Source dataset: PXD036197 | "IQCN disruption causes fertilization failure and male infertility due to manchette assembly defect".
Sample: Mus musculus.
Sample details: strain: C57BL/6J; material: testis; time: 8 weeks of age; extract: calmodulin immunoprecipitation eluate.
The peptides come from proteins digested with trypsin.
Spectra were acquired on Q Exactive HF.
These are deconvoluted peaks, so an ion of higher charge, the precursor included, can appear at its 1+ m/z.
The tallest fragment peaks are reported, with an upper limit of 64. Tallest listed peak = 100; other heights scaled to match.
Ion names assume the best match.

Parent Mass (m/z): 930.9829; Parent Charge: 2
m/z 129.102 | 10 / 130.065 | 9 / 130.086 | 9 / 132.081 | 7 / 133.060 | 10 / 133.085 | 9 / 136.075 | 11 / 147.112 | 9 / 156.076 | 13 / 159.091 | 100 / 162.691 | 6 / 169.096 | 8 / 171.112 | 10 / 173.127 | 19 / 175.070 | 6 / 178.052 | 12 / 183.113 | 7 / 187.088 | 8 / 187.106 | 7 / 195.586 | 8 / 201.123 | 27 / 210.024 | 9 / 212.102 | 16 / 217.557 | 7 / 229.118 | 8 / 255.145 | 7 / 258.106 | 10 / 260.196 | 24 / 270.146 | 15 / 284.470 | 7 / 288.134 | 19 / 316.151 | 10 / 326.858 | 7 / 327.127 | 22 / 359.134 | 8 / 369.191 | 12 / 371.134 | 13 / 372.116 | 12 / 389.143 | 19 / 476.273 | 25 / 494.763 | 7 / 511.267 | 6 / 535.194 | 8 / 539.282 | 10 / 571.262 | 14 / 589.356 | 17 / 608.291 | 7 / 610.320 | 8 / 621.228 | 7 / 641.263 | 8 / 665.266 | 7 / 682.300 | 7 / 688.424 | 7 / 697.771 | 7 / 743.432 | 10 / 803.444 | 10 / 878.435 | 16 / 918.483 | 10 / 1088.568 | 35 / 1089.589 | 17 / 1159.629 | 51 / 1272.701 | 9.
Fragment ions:
147.112	y1 +K
260.196	y2 +L
476.273	y4 +TD
589.356	y5 +I
688.424	y6 +V
803.444	y7 +D
918.483	y8 +D
1088.568	y10 +GL
1159.629	y11 +A
1272.701	y12 +I
201.123	b2 +VT
129.102	y1-H2O
130.086	y1-NH3
183.113	b2-H2O
369.191	b3-H2O
571.262	b5-H2O
173.127	a2
171.112	internal-GL
229.118	internal-DI
288.134	internal-TW
316.151	internal-SDI
371.134	internal-WSD-H2O
389.143	internal-WSD
159.091	imm. W
Likeliest peptide: VTWSDIAGLDDVITDLK
Estimated probability: 99%
Other contenders: none
Formula: C83H133N19O29 | Monoisotopic mass: 1859.9517 Da | Precursor mass error: -0.2 ppm | Matched intensity: 57% | Bonds covered: 11 of 16 | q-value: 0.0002 | Specificity: one end was not made by the enzyme | Order taken from the database: V1-T2, W3-D5, G8-L9, T14-D15